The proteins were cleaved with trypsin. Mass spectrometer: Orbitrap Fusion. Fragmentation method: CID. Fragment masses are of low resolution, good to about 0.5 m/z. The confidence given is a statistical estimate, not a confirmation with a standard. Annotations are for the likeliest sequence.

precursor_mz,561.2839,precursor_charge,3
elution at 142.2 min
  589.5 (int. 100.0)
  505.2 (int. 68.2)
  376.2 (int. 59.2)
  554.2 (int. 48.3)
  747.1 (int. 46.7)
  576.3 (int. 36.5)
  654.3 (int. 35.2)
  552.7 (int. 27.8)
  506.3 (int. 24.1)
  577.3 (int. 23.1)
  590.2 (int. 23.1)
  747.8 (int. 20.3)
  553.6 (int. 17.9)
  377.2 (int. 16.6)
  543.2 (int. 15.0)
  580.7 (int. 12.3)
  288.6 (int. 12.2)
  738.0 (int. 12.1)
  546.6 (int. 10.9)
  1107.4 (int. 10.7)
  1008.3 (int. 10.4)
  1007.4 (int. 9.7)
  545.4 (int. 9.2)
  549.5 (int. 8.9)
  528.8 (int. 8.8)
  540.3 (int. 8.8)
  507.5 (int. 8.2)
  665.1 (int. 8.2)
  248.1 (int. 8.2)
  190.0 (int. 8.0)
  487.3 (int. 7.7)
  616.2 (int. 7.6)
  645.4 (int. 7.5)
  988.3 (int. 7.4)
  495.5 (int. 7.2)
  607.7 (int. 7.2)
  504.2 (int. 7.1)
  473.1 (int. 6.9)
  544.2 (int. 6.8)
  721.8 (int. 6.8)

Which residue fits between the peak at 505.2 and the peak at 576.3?
The observed gap, 71.1, agrees with the residue mass of alanine (A), 71.0.

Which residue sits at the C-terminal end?
Lysine, i.e. K.

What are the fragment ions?
376.2 is y1 +K(+229.16) | 505.2 is y2 +E | 576.3 is y3 +A | 288.6 is y3++ | 616.2 is y9++ | 747.1 is y11++ +DF | 190.0 is b1 +(+42.01)-M(+15.99) | 1007.4 is b8 | 504.2 is b8++ | 554.2 is b9++ +V | 589.5 is b10++ +A | 487.3 is y2-H2O | 738.0 is y11-H2O++ | 543.2 is y8-NH3++ or y8-H2O++ | 580.7 is b10-H2O++ or b10-NH3++ | 377.2 is y1 13C | 506.3 is y2 13C

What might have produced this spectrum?
* (+42.01)-M(+15.99)DFQQLADVAEK(+229.16) 99%